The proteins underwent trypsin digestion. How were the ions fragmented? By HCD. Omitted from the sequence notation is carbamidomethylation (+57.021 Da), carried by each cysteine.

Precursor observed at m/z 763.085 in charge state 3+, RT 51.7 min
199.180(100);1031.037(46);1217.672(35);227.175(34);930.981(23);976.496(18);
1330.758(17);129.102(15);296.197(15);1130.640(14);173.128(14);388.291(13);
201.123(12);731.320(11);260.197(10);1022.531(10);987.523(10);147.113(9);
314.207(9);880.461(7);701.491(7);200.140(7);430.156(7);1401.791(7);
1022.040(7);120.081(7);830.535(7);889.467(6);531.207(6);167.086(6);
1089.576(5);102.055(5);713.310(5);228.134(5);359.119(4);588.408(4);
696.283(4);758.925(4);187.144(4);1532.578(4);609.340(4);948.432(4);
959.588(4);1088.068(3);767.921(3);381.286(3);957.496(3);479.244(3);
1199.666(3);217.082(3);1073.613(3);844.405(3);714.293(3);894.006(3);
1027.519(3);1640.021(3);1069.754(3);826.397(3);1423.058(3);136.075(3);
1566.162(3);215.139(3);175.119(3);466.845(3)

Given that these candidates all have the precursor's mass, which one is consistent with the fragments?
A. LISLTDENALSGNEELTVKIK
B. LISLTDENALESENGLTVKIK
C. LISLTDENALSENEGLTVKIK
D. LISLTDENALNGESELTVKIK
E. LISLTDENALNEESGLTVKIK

A. b and y ions matched: 19 for A, 16 for B, 17 for C, 17 for D and 16 for E.

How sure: high, 99%
Fragment assignments: 102.055 -> immonium E, 129.102 -> y1-H2O, 147.113 -> y1, 173.128 -> internal IS-CO, 187.144 -> internal LT-CO, 199.180 -> a2, 201.123 -> internal IS, 215.139 -> internal LT, 217.082 -> internal TD, 227.175 -> b2, 260.197 -> y2, 296.197 -> b3-H2O, 314.207 -> b3, 359.119 -> internal DEN, 388.291 -> y3, 430.156 -> internal DENA, 588.408 -> y5, 609.340 -> y11(2+), 701.491 -> y6, 830.535 -> y7, 880.461 -> y16(2+), 930.981 -> y17(2+), 957.496 -> b9, 987.523 -> y18(2+), 1022.040 -> y19-H2O(2+), 1022.531 -> y19-NH3(2+), 1031.037 -> y19(2+), 1073.613 -> y9, 1130.640 -> y10, 1199.666 -> y11-H2O, 1217.672 -> y11, 1330.758 -> y12, 1401.791 -> y13